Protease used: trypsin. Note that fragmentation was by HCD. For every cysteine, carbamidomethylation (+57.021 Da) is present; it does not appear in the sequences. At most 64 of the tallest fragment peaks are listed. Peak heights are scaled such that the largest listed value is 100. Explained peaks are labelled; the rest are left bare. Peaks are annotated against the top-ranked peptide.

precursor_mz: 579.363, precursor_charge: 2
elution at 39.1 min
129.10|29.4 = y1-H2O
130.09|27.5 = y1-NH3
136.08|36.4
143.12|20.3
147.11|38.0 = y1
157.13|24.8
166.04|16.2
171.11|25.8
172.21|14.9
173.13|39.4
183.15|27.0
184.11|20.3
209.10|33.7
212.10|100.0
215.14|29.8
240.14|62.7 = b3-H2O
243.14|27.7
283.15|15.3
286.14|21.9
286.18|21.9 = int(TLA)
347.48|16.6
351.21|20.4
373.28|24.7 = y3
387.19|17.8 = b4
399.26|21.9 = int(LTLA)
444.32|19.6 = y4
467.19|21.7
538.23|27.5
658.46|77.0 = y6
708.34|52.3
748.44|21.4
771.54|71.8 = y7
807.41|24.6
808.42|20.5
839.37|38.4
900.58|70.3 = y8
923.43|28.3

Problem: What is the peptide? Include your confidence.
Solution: GSIELTLALIK (prob. 99%)

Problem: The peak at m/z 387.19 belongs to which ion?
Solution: Ion: b4. m/z: 387.19. Corresponds to the first 4 residues (GSIE), charge 1+.